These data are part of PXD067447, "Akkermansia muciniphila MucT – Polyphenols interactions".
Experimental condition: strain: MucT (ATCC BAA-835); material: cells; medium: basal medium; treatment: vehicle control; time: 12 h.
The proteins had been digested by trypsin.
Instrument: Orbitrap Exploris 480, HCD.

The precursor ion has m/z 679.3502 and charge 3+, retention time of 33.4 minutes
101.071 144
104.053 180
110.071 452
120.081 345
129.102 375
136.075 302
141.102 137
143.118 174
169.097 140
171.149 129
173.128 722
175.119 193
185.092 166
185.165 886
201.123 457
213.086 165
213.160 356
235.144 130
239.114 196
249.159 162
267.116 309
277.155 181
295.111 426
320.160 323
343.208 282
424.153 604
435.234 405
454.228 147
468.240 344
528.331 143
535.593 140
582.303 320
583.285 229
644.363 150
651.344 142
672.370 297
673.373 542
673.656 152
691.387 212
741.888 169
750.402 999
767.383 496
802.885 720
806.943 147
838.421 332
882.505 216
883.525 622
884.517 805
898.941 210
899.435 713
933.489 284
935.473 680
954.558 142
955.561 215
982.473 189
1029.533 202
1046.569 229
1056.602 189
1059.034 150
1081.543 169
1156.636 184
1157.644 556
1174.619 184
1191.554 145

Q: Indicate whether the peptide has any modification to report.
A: Yes, the peptide is modified: oxidation on M1.

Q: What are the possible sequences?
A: M(+15.99)FEIPDIQLNQYGKPAR
ID confidence: high, 99%

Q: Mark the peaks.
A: y1 = 175.119, y3 = 343.208, y6 = 691.387, y8 = 933.489, y9 = 1046.569, y10 = 1174.619, y11²⁺ = 644.363, y13²⁺ = 750.402, y14²⁺ = 806.943, b2 = 295.111, b3 = 424.153, y13-NH3²⁺ = 741.888, a2 = 267.116, internal-PDIQ = 454.228, imm. Q = 101.071, imm. M = 104.053, imm. F = 120.081, imm. Y = 136.075
Apparently also in the isolation window: LVEGITLHPIYNKWDEHSPVMPAGQFPYR (5+, m/z 679.75): b2 = 213.160, y3 = 435.234, y4 = 582.303, y6 = 767.383, y7 = 838.421, y8 = 935.473